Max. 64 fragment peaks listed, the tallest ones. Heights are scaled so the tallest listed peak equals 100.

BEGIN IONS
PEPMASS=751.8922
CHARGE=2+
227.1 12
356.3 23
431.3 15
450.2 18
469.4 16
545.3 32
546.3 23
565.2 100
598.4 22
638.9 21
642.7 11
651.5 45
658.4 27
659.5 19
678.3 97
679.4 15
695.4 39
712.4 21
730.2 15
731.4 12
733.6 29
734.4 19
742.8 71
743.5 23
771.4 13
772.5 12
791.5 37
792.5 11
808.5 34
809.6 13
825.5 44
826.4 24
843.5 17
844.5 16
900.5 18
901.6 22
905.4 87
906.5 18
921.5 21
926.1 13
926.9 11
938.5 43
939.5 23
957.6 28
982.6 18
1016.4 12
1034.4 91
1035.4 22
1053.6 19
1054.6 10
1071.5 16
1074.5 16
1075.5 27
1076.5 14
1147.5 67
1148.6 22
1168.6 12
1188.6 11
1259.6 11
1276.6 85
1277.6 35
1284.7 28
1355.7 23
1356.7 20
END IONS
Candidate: ILELENLIDDGMK
Certainty: confident
Modifications: none | Chemical formula: C65H111N15O23S | Theoretical neutral mass: 1501.7698 Da | Precursor error: +0.0 ppm | Backbone bonds with an ion: 10 of 12 | Order not fixed by the main ion series: G11-K13
Marked peaks:
- 227.1: b_2
- 356.3: b_3
- 450.2: y_4
- 469.4: b_4
- 565.2: y_5
- 598.4: b_5
- 638.9: y_11(2+)
- 678.3: y_6
- 679.4: y_6+i
- 695.4: y_12(2+)
- 712.4: b_6
- 742.8: p-H2O(2+)
- 791.5: y_7
- 792.5: y_7+i
- 808.5: b_7-NH3
- 809.6: b_7-NH3+i
- 825.5: b_7
- 826.4: b_7+i
- 905.4: y_8
- 906.5: y_8+i
- 921.5: b_8-NH3
- 938.5: b_8
- 939.5: b_8+i
- 1016.4: y_9-H2O
- 1034.4: y_9
- 1035.4: y_9+i
- 1053.6: b_9
- 1054.6: b_9+i
- 1147.5: y_10
- 1148.6: y_10+i
- 1168.6: b_10
- 1259.6: y_11-NH3
- 1276.6: y_11
- 1277.6: y_11+i

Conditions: Sample species: Magallana gigas. Sample conditions: material: gill mitochondria; extract: phosphoprotein-enriched mitochondrial proteins. Cleaved with trypsin. Fragment tolerance: 0.5 m/z.